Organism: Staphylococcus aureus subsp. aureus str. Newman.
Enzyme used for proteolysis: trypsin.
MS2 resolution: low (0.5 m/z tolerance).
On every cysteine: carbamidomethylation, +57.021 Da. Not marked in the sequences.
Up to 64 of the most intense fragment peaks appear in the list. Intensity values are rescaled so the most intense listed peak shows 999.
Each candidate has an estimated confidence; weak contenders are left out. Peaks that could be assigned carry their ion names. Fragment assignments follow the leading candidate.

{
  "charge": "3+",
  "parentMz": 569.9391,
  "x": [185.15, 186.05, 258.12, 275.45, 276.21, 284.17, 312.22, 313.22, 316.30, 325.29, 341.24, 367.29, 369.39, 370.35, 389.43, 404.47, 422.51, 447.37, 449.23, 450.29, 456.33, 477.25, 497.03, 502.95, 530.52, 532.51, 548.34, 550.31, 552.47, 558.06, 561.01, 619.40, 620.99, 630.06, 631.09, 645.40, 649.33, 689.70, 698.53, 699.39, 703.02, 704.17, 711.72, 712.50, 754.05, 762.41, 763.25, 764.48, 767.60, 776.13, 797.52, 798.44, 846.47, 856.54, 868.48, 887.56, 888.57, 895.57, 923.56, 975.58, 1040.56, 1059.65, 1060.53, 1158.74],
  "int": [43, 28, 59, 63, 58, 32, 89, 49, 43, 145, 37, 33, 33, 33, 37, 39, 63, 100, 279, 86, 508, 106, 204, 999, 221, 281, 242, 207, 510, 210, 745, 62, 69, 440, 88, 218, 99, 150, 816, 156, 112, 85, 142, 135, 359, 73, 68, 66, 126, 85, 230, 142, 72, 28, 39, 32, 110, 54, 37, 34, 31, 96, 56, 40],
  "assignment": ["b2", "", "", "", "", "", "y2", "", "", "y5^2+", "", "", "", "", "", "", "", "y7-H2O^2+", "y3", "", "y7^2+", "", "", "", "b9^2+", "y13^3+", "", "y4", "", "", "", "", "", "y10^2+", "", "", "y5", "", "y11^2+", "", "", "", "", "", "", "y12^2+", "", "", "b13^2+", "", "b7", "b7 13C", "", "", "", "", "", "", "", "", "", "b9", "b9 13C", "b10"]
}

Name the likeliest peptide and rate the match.
LAQHMTDFDVTHHR
Certainty: 99%

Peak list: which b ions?
b2, b7, b9, b10 and b13.